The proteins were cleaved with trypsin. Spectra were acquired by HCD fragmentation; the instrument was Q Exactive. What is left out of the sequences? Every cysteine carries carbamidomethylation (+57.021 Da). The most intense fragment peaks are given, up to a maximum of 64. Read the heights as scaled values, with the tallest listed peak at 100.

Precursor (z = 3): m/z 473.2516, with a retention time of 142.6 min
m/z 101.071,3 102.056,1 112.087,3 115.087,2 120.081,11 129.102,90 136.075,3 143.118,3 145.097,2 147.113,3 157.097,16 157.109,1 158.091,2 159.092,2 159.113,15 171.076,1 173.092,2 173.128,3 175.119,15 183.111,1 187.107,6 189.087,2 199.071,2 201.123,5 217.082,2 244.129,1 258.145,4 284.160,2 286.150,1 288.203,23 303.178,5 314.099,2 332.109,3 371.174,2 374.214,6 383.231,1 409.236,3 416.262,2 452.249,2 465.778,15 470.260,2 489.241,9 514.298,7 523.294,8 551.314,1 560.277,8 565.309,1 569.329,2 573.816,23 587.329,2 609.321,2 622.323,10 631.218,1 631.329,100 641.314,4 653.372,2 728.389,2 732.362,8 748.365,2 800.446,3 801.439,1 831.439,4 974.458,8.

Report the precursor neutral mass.
The expression (m/z − 1.00728) × 3 evaluates to 1416.733 Da.

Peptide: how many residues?
It has 12 residues.

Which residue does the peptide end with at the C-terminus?
It is arginine (R).

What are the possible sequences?
GVDTDLFRPELR (prob. 0.99)

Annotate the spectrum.
- immonium E, 102.056
- immonium R-NH3, 112.087
- immonium F, 120.081
- a2, 129.102
- b2, 157.097
- y1-H2O, 157.109
- y1-NH3, 158.091
- y1, 175.119
- int DT-CO, 189.087
- int DT-H2O, 199.071
- int DT, 217.082
- a3, 244.129
- y2, 288.203
- int DTD-H2O, 314.099
- int DTD, 332.109
- y6^2, 409.236
- y7^2, 465.778
- y4, 514.298
- y8^2, 523.294
- y9-NH3^2, 565.309
- y9^2, 573.816
- b11^2, 622.323
- y10^2, 631.329
- y5-NH3, 653.372
- y6-NH3, 800.446
Probably mixed in: SVVTTVVTAADAAGR, 3+, precursor 473.26. Ions: b2 187.107, y3 303.178, y4 374.214, y5 489.241, y6 560.277, y8 732.362